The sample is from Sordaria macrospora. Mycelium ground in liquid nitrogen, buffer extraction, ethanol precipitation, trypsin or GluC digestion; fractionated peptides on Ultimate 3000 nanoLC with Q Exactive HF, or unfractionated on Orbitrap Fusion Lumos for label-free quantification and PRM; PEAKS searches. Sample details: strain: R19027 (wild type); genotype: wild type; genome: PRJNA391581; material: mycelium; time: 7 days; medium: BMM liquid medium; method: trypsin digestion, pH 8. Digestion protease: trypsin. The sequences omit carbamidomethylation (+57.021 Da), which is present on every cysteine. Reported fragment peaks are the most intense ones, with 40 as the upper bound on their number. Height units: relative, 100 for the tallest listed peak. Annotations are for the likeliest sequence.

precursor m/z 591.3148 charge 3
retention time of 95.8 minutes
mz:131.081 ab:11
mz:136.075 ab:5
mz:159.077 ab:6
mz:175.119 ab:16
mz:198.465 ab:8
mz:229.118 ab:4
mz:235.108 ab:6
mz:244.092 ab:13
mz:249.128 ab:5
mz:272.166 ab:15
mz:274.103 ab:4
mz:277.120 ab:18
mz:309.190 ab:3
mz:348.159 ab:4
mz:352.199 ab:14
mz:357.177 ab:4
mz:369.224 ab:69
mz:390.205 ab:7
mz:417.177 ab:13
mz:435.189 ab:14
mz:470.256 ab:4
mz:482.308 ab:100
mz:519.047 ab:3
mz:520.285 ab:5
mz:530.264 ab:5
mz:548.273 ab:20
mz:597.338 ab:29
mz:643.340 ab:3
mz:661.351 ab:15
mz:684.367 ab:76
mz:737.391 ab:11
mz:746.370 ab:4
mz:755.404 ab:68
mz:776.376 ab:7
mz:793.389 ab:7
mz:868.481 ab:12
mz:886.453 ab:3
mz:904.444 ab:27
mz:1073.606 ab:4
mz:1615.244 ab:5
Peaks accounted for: 175.119 is y1 +R, 369.224 is y3 +PP, 482.308 is y4 +L, 597.338 is y5 +D, 684.367 is y6 +S, 755.404 is y7 +A, 868.481 is y8 +L, 159.077 is b2 +SA, 435.189 is b4 +LM[+31.9898], 548.273 is b5 +L, 661.351 is b6 +L, 776.376 is b7 +D, 904.444 is b8 +Q, 352.199 is y3-NH3, 737.391 is y7-H2O, 417.177 is b4-H2O, 530.264 is b5-H2O, 643.340 is b6-H2O, 131.081 is a2, 229.118 is LD internal, 244.092 is DQ internal, 249.128 is LM[+31.9898]-CO internal, 274.103 is ASD internal, 277.120 is LM[+31.9898] internal, 348.159 is ALM[+31.9898] internal, 357.177 is LDQ internal, 390.205 is LM[+31.9898]L internal
Plausible peptides:
* SALM[+31.9898]LLDQLASDLPPR (0.90)
Formula: C76H130N20O26S
Protein: Importin N-terminal domain-containing protein (SMACR_03371, A0A8S8ZXC8)
Species: Sordaria macrospora
Neutral mass: 1770.923 Da